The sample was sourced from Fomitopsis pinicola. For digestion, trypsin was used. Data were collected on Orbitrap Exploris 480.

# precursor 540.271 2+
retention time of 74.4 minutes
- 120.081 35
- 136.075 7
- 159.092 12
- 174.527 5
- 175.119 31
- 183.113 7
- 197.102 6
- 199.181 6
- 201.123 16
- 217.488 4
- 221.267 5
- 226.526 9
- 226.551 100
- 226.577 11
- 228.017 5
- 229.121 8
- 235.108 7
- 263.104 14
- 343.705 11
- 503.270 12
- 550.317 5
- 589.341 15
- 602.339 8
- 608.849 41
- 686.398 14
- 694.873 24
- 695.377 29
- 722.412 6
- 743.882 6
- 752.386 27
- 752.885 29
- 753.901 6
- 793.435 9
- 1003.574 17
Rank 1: FDMPPVFAR, firm, 98%
Chemical formula: C51H74N12O12S
Cleavages seen: 4 of 8
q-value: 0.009
Observed mass: 1078.527 Da
Stretches of unproven order: F1-D2, P5-A8
Annotation: [(175.119, "y1"), (589.341, "y5"), (686.398, "y6"), (343.705, "y6 2+"), (263.104, "b2"), (235.108, "a2"), (120.081, "F immonium")]